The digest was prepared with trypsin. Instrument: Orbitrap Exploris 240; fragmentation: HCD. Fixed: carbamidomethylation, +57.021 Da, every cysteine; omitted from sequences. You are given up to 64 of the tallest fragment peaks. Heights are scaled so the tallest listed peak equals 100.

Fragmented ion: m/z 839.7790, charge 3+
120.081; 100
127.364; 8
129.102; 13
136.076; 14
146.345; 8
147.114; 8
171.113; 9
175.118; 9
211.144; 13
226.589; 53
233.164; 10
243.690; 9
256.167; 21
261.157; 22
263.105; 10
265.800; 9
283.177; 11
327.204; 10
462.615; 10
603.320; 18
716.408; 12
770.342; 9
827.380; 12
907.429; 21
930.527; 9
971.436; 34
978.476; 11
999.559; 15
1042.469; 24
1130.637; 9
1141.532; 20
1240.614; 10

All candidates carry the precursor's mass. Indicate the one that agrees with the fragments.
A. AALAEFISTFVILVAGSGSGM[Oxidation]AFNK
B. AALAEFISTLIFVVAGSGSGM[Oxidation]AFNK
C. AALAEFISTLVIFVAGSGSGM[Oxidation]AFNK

It is B, AALAEFISTLIFVVAGSGSGM[Oxidation]AFNK. Matched b and y fragment ions: 11 for A, 13 for B and 11 for C.

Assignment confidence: 0.99
Peaks accounted for:
mz,ion
147.114,y1+ +K
261.157,y2+ +N
770.342,y7+
827.380,y8+ +G
971.436,y10+ +GS
1042.469,y11+ +A
1141.532,y12+ +V
1240.614,y13+ +V
256.167,b3+ +AAL
327.204,b4+ +A
603.320,b6+ +EF
716.408,b7+ +I
1130.637,b11+
129.102,y1-H2O+
907.429,y10-CH4SO+
978.476,y11-CH4SO+
999.559,b10-H2O+
171.113,int. VA
120.081,imm F